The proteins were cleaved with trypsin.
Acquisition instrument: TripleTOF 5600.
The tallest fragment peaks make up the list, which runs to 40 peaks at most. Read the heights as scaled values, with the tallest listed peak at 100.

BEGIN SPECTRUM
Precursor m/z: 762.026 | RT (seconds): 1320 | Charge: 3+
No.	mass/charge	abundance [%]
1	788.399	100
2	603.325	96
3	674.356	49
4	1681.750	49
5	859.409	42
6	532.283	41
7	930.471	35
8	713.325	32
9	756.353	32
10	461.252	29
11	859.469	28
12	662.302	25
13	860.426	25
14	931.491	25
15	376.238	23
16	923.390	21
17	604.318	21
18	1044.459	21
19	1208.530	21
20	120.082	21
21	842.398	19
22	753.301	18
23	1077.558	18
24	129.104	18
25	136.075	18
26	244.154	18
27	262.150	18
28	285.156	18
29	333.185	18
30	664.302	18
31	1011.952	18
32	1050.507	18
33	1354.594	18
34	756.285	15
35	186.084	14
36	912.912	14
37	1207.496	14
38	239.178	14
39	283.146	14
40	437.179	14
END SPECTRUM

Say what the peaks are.
y2 = 262.150; y3 = 333.185; y4 = 461.252; y5 = 532.283; y6 = 603.325; y7 = 674.356; y8 = 788.399; y10 = 930.471; y11 = 1077.558; b2 = 186.084; b3 = 285.156; b10 = 1044.459; b12 = 1354.594; b13^2 = 713.325; b16 = 1681.750; b20^2 = 1011.952; y9-NH3 = 842.398; prec-NH3^3 = 756.353; immonium F = 120.082; immonium Y = 136.075

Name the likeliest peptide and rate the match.
NAVSGNKDEEYFAANAAAQASR, high